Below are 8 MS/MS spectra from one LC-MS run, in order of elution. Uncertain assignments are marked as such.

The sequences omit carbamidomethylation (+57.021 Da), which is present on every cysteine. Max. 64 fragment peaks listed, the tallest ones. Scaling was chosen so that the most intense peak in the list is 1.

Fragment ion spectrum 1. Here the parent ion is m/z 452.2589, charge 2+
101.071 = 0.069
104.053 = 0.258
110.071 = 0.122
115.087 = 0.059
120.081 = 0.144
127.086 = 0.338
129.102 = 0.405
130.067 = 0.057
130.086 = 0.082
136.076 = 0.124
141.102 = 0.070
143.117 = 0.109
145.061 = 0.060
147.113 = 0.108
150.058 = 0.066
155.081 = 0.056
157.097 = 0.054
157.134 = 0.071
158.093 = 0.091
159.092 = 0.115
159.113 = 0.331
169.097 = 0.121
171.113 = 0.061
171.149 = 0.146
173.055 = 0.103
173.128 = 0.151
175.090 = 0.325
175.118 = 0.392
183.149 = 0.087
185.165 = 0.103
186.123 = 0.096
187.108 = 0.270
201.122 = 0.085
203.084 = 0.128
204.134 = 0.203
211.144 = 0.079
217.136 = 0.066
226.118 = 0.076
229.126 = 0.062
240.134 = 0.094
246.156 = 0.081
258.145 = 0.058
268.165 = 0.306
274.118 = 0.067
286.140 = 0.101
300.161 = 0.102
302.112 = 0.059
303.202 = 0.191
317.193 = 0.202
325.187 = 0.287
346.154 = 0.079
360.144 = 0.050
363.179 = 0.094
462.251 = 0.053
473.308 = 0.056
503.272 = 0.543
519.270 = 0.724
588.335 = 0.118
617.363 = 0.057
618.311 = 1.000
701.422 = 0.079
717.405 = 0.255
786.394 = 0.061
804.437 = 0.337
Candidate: VSVVGVGMR (confidence 0.99)
Bond coverage: 6 of 8; Residues whose order the peaks leave open: G7-M8
Assigned peaks: 175.12 -> y1+ | 363.18 -> y3+ | 462.25 -> y4+ | 519.27 -> y5+ | 717.41 -> y7+ | 804.44 -> y8+ | 187.11 -> b2+ | 158.09 -> y1-NH3+ | 346.15 -> y3-NH3+ | 169.10 -> b2-H2O+ | 268.17 -> b3-H2O+ | 159.11 -> a2+ | 104.05 -> immonium M

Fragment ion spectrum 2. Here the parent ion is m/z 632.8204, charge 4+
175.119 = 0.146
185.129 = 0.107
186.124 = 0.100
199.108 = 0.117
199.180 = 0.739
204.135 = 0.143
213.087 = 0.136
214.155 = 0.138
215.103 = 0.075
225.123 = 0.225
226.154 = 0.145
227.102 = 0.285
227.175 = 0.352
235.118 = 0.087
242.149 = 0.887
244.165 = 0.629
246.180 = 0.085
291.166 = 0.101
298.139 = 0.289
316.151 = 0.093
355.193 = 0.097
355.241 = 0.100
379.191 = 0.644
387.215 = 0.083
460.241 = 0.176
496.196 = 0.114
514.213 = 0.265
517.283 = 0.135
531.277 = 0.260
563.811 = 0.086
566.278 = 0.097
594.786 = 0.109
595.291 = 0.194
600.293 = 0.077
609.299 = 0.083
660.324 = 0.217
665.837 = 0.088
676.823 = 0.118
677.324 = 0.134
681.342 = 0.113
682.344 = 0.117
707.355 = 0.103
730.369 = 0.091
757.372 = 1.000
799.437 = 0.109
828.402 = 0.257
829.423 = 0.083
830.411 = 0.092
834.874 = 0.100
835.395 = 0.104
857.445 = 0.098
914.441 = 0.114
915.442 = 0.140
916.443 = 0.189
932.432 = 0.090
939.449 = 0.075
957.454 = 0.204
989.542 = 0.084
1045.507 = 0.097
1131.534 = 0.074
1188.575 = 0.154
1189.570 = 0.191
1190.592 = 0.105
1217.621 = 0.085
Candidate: LQLATPHNKDPDAGLEAPEASEPK (confidence 0.90)
Bond coverage: 10 of 23; Residues whose order the peaks leave open: L1-Q2, A4-D12, A13-L15, S21-E22, P23-K24
Assigned peaks: 244.17 -> y2+ | 460.24 -> y4+ | 531.28 -> y5+ | 660.32 -> y6+ | 757.37 -> y7+ | 379.19 -> y7++ | 828.40 -> y8+ | 957.45 -> y9+ | 242.15 -> b2+ | 355.24 -> b3+ | 665.84 -> b12++ | 226.15 -> y2-H2O+ | 355.19 -> y3-H2O+ | 939.45 -> y9-H2O+ | 225.12 -> b2-NH3+ | 214.16 -> a2+ | 185.13 -> int LA | 199.11 -> int TP | 213.09 -> int DP | 227.10 -> int PE | 235.12 -> int PH | 298.14 -> int EAP | 514.21 -> int PEASE

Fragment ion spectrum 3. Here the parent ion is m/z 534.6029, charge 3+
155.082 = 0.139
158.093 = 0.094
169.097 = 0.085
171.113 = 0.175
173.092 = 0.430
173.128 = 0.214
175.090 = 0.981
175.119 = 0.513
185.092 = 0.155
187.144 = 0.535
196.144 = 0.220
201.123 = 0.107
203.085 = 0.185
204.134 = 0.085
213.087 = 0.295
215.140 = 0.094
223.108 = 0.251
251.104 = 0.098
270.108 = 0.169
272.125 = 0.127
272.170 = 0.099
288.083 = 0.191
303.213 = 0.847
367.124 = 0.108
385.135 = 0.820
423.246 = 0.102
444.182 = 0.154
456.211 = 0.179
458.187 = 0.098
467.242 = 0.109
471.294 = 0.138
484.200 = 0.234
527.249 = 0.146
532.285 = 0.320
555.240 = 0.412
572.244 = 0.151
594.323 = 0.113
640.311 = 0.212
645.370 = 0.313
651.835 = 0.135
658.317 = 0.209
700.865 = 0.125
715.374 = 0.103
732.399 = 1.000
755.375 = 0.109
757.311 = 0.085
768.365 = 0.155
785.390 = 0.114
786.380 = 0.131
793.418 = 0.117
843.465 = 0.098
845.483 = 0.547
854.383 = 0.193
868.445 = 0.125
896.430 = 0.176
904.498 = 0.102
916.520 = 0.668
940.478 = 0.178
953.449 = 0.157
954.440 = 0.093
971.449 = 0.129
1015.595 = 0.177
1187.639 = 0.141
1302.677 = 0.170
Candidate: AMPDGDVALSLNDKR (confidence 0.99)
Bond coverage: 11 of 14; Residues whose order the peaks leave open: A1-M2, G5-D6, N12-D13
Assigned peaks: 175.12 -> y1+ | 303.21 -> y2+ | 532.29 -> y4+ | 645.37 -> y5+ | 732.40 -> y6+ | 845.48 -> y7+ | 423.25 -> y7++ | 916.52 -> y8+ | 1015.60 -> y9+ | 1187.64 -> y11+ | 594.32 -> y11++ | 1302.68 -> y12+ | 651.84 -> y12++ | 467.24 -> y13+++ | 203.09 -> b2+ | 757.31 -> b8+ | 158.09 -> y1-NH3+ | 715.37 -> y6-NH3+ | 175.09 -> a2+ | 171.11 -> int VA | 173.13 -> int LS-CO | 185.09 -> int PD-CO | 201.12 -> int LS | 213.09 -> int PD | 270.11 -> int PDG | 272.13 -> int GDV | 288.08 -> int DGD | 385.14 -> int PDGD | 484.20 -> int PDGDV | 555.24 -> int PDGDVA

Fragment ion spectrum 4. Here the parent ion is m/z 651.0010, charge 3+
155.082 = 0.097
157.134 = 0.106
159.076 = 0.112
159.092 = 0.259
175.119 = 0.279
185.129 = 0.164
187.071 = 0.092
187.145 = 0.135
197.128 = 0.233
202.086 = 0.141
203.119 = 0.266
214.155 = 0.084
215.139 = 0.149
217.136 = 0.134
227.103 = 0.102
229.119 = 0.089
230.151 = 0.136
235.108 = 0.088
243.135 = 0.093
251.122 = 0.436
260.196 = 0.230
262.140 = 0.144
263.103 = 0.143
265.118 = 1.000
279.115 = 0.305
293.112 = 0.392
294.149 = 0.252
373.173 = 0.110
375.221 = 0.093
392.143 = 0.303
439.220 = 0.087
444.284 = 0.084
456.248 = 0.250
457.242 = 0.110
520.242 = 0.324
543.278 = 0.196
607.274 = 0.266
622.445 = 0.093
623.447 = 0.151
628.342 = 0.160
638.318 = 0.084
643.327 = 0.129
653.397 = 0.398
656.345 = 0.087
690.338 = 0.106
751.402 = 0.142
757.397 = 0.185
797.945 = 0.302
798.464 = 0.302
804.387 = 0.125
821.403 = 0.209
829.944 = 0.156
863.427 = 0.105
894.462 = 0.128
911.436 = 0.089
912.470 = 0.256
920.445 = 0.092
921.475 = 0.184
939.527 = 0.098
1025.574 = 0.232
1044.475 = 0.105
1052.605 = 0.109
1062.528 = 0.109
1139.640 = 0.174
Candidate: YESGVLRDPITISPEM[Oxidation]K (confidence 0.90)
Bond coverage: 7 of 16; Residues whose order the peaks leave open: S3-D8, P9-I10, T11-I12, P14-E15, M16-K17
Assigned peaks: 294.15 -> y2+ | 520.24 -> y4+ | 607.27 -> y5+ | 821.40 -> y7+ | 829.94 -> y15++ | 894.46 -> y16++ | 293.11 -> b2+ | 920.45 -> b8+ | 230.15 -> y2-CH4SO+ | 543.28 -> y5-CH4SO+ | 643.33 -> y11-NH3++ | 797.95 -> y15-CH4SO++ | 265.12 -> a2+ | 373.17 -> int ESGV

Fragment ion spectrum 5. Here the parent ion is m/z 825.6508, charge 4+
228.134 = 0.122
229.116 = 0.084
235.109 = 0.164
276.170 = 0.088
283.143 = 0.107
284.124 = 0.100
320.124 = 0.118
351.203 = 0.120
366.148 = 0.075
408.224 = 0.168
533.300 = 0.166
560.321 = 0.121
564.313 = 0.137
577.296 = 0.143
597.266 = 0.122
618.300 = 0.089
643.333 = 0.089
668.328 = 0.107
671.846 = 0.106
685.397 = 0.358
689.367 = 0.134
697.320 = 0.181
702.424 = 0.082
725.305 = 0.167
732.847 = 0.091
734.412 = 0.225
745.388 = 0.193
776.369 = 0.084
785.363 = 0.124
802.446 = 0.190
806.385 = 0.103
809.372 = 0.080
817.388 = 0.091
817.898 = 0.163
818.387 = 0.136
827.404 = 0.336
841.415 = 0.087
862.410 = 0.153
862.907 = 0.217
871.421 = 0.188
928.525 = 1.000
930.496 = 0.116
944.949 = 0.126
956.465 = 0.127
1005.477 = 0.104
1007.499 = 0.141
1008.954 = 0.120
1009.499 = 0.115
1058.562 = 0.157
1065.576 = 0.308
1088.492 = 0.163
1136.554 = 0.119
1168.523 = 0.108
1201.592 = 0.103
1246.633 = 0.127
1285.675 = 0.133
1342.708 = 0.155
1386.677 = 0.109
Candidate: LLTHTSTSDQHNFSTAFQFGDMVGLGVGFGK (confidence 0.90)
Bond coverage: 11 of 30; Residues whose order the peaks leave open: L1-D9, Q10-N12, F13-S14, T15-A16, F19-D21, M22-V23, G24-L25, G26-V27, F29-K31
Assigned peaks: 351.20 -> y3+ | 408.22 -> y4+ | 564.31 -> y6+ | 734.41 -> y8+ | 956.47 -> b9+ | 668.33 -> b12++ | 785.36 -> b14++ | 871.42 -> b16++ | 944.95 -> b17++ | 1008.95 -> b18++ | 1168.52 -> b21++ | 732.85 -> b13-H2O++ | 776.37 -> b14-H2O++ | 862.41 -> b16-H2O++ | 862.91 -> b16-NH3++ | 228.13 -> int GLG | 320.12 -> int FGD

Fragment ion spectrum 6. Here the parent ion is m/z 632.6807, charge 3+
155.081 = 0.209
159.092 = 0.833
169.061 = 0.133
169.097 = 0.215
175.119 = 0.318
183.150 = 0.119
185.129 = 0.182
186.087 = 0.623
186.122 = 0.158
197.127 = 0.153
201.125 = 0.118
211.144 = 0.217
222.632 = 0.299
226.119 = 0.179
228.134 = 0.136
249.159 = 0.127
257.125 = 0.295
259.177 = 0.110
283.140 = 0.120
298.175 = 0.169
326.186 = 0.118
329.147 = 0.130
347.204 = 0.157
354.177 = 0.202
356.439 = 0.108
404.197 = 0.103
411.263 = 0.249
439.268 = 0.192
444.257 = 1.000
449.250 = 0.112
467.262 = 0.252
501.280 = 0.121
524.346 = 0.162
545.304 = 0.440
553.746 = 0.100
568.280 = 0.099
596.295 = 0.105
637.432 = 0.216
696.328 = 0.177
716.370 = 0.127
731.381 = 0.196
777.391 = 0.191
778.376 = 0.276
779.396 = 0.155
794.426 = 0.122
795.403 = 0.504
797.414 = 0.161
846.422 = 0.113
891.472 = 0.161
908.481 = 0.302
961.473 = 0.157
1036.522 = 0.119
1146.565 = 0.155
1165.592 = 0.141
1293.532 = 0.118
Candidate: SPLLLLIGGADDWTPATR (confidence 0.99)
Bond coverage: 10 of 17; Residues whose order the peaks leave open: S1-L3, I7-D11, A16-T17
Assigned peaks: 175.12 -> y1+ | 347.20 -> y3+ | 444.26 -> y4+ | 222.63 -> y4++ | 545.30 -> y5+ | 731.38 -> y6+ | 846.42 -> y7+ | 298.18 -> b3+ | 411.26 -> b4+ | 524.35 -> b5+ | 637.43 -> b6+ | 186.09 -> int GGA | 228.13 -> int IGG | 159.09 -> immonium W

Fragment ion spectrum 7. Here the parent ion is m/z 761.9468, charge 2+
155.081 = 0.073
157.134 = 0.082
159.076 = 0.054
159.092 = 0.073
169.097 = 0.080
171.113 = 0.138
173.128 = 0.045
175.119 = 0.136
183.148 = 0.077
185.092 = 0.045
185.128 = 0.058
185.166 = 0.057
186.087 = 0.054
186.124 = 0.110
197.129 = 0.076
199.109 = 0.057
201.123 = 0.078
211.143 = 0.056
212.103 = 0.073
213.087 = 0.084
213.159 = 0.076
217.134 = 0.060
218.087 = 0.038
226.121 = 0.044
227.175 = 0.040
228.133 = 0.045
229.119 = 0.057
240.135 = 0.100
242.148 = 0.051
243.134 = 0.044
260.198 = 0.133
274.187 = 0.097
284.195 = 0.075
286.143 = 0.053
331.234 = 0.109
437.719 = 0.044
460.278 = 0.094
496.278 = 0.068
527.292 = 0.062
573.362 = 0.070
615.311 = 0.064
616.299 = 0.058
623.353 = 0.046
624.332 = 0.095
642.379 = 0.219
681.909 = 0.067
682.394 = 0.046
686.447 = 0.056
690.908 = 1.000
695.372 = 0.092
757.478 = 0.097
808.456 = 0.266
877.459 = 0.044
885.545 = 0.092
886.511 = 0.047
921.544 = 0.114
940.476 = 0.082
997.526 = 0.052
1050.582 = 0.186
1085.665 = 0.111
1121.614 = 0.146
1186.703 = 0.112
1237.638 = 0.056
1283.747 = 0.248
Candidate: AAPPTSLQALIEALK (confidence 0.99)
Bond coverage: 11 of 14; Residues whose order the peaks leave open: S6-L7, L14-K15
Assigned peaks: 260.20 -> y2+ | 331.23 -> y3+ | 460.28 -> y4+ | 573.36 -> y5+ | 686.45 -> y6+ | 757.48 -> y7+ | 885.55 -> y8+ | 1085.67 -> y10+ | 1186.70 -> y11+ | 1283.75 -> y12+ | 642.38 -> y12++ | 690.91 -> y13++ | 240.14 -> b3+ | 681.91 -> y13-H2O++ | 682.39 -> y13-NH3++ | 157.13 -> int AL-CO | 169.10 -> int AP | 171.11 -> int PT-CO | 173.13 -> int SL-CO | 185.13 -> int AL | 199.11 -> int PT | 201.12 -> int SL | 227.18 -> int LI | 243.13 -> int IE | 496.28 -> int PPTSL | 624.33 -> int PPTSLQ

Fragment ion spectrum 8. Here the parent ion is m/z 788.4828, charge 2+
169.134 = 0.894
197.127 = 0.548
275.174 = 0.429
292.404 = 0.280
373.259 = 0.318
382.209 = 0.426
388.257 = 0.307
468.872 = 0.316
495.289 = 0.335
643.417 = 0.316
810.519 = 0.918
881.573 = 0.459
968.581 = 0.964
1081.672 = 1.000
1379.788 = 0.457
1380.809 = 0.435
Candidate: NGVAVILHTVAILQK (confidence 0.60)
Assigned peaks: 275.17 -> y2+ | 388.26 -> y3+

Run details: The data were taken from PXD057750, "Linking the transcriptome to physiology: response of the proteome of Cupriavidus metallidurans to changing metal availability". Sample species: Cupriavidus metallidurans CH34. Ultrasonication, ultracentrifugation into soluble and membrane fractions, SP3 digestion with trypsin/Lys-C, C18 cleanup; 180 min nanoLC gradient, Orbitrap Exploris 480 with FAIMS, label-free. Experimental condition: medium: Tris-buffered mineral salt medium with sodium gluconate. Proteins were subjected to digestion with trypsin. The instrument in this experiment was Orbitrap Exploris 480; ions were fragmented by HCD.